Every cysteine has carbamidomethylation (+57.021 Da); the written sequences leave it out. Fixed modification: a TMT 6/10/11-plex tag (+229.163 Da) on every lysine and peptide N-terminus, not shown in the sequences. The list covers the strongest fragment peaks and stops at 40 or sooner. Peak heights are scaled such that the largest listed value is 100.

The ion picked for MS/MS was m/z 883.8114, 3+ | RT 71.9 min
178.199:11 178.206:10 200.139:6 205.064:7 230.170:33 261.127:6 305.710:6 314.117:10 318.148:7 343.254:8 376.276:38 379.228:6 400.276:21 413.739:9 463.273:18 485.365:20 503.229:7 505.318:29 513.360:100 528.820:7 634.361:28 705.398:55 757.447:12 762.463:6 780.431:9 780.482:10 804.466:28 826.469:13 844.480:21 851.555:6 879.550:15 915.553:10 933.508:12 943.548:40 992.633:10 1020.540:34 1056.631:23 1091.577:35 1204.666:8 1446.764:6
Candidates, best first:
1. LGIPM(ox)SVLM(ox)GANIASEVAEEK [0.99]
Elemental formula: C109[13C]8H199N25[15N]2O37S2
Calculated monoisotopic mass: 2648.4171 Da
Precursor mass error: -1.8 ppm
Intensity explained: 85%
Cleavages seen: 17 of 20
Protein: Glycerol-3-phosphate dehydrogenase [NAD(+)], cytoplasmic (Gpd1, P13707)
Order taken from the database: P4-M5, G10-N12
Assigned peaks: 205.064 internal M(ox)G, 230.170 whole tag, 261.127 internal LM(ox), 318.148 internal LM(ox)G, 343.254 b1+, 376.276 y1+, 400.276 b2+, 485.365 a3+, 505.318 y2+, 513.360 b3+, 634.361 y3+, 705.398 y4+, 757.447 b5+, 780.482 b6-CH4SO+, 804.466 y5+, 826.469 b6-H2O+, 844.480 b6+, 879.550 b7-CH4SO+, 915.553 a7+, 933.508 y6+, 943.548 b7+, 992.633 b8-CH4SO+, 1020.540 y7+, 1056.631 b8+, 1091.577 y8+, 1204.666 y9+, 1446.764 y12+

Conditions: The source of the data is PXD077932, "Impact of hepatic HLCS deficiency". The sample originates from Mus musculus. Sample conditions: run type: fraction series; material: liver; genotype: Hlcs floxed; time: 24 h fasted; tmt mix: eGFP-injected control and iCre-injected Hlcs liver knockout; fraction: 12. Cleavage enzyme: trypsin. Peptides were fragmented with HCD and the spectra were recorded on Orbitrap Fusion Lumos.